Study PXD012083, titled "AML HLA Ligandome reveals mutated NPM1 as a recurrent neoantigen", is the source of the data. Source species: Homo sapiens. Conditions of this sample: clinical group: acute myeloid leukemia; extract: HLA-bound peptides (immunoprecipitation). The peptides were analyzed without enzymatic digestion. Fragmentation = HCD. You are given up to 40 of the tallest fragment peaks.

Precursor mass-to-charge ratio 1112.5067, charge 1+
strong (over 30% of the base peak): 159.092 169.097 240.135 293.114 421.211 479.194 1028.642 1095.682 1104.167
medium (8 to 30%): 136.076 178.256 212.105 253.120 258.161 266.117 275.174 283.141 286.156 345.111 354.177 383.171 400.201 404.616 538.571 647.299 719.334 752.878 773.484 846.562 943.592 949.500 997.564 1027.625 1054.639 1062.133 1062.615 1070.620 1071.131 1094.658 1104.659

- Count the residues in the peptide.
  It has 9 residues.

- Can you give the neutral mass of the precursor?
  1111.499 Da, which is the difference m/z − 1.00728 multiplied by 1.

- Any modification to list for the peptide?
  Negative.

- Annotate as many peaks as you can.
  253.120: y2 +AY
421.211: y4 +PA
293.114: b2 +YE
479.194: b3 +W
240.135: int(PAA)
283.141: int(NPA)
354.177: int(NPAA)
400.201: int(WVN)
136.076: immonium Y
159.092: immonium W

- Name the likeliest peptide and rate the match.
  YEWVNPAAY
Estimated confidence: 0.95

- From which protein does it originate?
  E3 ubiquitin-protein ligase HECTD1 (HECTD1, Q9ULT8), residues 1088 to 1096.

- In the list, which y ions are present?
  y2 and y4.

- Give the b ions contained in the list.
  b2 and b3.

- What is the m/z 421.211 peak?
  At m/z 421.211: y4, corresponding to the last 4 residues (PAAY), charge 1+.